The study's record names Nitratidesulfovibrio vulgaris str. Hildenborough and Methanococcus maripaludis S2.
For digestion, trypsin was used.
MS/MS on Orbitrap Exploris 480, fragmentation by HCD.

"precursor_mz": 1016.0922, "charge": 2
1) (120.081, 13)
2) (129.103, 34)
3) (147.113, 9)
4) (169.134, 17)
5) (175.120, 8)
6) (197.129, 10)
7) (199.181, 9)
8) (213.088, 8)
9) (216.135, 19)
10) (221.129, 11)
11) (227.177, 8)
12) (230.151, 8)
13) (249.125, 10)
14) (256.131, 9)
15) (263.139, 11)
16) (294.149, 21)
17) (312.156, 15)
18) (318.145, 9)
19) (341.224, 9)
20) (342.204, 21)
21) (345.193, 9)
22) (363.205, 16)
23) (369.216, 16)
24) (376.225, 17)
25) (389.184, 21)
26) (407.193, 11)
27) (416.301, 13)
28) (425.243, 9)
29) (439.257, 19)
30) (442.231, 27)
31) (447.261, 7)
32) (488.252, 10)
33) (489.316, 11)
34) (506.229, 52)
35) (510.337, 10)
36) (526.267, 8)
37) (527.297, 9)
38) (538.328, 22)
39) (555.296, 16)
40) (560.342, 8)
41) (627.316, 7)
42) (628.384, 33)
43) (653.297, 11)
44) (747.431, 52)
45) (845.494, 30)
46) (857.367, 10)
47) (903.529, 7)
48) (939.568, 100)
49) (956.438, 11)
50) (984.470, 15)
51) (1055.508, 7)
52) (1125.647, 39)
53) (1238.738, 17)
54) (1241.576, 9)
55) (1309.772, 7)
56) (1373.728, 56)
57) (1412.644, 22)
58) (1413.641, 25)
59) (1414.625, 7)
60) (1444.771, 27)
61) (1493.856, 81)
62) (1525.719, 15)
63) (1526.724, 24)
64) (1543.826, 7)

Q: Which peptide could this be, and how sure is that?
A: ILDPVPSALWPTIPDKLR
Confidence in the match: very strong, 99%
Lower-ranked matches: -

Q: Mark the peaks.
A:
- 175.120: y1
- 199.181: a2
- 227.177: b2
- 256.131: int PSA
- 312.156: int DPV
- 342.204: b3
- 369.216: int PSAL
- 416.301: y3
- 425.243: int LDPV
- 439.257: b4
- 538.328: b5
- 555.296: int PSALW
- 628.384: y5
- 747.431: y13^2+
- 845.494: y15^2+
- 939.568: y8
- 1125.647: y9
- 1238.738: y10
- 1309.772: y11
- 1493.856: y13
Probable second peptide in the scan: TFSAVLGNGEVVDDFDFAK [z=2] - y1 147.113, b2 249.125, b4 407.193, y5 627.316, y7 857.367, y8 956.438, y9 1055.508, y11 1241.576, y13 1412.644, y14 1525.719